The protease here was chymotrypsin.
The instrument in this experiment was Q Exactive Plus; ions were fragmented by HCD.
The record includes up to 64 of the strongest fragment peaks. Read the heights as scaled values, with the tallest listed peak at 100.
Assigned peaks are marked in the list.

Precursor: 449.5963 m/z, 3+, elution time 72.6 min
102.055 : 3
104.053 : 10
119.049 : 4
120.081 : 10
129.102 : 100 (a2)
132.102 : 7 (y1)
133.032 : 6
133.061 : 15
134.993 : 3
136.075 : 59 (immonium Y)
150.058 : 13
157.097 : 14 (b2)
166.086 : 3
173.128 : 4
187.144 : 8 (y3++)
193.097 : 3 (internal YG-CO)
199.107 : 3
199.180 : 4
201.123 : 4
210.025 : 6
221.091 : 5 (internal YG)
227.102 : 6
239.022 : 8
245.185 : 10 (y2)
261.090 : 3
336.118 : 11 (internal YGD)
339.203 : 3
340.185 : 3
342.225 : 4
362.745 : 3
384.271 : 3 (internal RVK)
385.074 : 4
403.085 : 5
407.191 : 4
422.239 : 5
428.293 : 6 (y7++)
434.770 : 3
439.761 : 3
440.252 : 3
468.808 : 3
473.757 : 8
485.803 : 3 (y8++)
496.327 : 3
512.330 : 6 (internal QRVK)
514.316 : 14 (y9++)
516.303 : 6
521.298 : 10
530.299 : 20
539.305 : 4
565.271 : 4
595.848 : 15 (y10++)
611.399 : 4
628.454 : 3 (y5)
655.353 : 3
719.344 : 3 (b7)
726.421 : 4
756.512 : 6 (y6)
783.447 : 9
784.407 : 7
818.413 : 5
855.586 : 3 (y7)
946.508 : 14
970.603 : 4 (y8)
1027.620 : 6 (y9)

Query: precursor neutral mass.
(m/z − 1.00728) × 3 = 1345.767 Da.

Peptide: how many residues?
12 residues long.

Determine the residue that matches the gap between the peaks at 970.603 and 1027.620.
Difference 57.017, in line with glycine (G) (residue mass 57.021).

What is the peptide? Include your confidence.
GVYGDVQRVKIL
Confidence in the match: 99%